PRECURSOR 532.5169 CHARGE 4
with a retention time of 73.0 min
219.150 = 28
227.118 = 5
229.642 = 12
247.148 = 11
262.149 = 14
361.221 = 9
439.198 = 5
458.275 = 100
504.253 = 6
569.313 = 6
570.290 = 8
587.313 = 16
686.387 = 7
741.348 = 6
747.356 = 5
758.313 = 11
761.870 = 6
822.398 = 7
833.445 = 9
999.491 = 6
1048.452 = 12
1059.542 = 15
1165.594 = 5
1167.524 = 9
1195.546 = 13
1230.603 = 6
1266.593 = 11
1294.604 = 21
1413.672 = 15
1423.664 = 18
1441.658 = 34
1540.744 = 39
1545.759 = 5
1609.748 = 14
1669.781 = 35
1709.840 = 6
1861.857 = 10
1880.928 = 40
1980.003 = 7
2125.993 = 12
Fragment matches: {"219.150": "a2", "229.642": "y4++", "247.148": "b2", "262.149": "y2", "361.221": "y3", "458.275": "y4", "569.313": "y5-H2O", "570.290": "y5-NH3", "587.313": "y5", "686.387": "y6", "761.870": "b13-H2O++", "833.445": "y7", "1059.542": "y9", "1230.603": "b11-CH4SO", "1266.593": "a11", "1294.604": "b11", "1413.672": "a12", "1423.664": "b12-H2O", "1441.658": "b12", "1540.744": "b13", "1545.759": "y13-CH4SO", "1609.748": "y13", "1669.781": "b14", "1880.928": "y16", "1980.003": "y17"}
Call: FVTAVEM(ox)HHPEFVEPVSR - 0.99
Modified residues: oxidation on M7
Elemental formula: C96H143N25O28S
Error: +6.1 ppm
Intensity explained: 80%
Bonds covered: 10 of 17
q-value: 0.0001

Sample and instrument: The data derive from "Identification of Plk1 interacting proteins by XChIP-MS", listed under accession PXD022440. Organism(s): Xenopus laevis. The study asks which chromatin-bound and nuclear proteins interact with Polo-like kinase 1 during unperturbed DNA replication in Xenopus egg extracts. Sperm nuclei replicated in extract for 15 or 60 minutes were cross-linked, their chromatin was sheared, and it was immunoprecipitated with anti-Plk1 or pre-immune control serum before shotgun proteomics. Proteins were proteolysed with trypsin. The peptides were measured on TripleTOF 4600.